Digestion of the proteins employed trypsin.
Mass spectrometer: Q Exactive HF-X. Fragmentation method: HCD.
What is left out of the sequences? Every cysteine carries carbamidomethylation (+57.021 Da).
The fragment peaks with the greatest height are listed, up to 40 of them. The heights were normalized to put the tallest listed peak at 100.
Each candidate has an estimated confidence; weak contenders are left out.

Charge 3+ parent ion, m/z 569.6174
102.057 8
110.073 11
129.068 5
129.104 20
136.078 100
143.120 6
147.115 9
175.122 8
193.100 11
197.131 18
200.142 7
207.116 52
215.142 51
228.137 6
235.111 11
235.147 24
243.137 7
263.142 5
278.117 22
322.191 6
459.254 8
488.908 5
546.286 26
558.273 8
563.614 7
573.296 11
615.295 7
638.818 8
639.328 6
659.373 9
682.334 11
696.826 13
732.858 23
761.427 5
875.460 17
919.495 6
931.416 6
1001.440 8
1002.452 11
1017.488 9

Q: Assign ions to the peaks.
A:
- a1, 102.057
- imm(H), 110.073
- y1, 175.122
- a2, 215.142
- b2, 243.137
- y2, 322.191
- y3, 459.254
- y12(3+), 488.908
- y4, 546.286
- precursor-H2O(3+), 563.614
- y9(2+), 573.296
- y10(2+), 638.818
- y5, 659.373
- y11(2+), 682.334
- y12(2+), 732.858
- y8, 1017.488

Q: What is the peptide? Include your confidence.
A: EITSMKDNELSHFR (99%)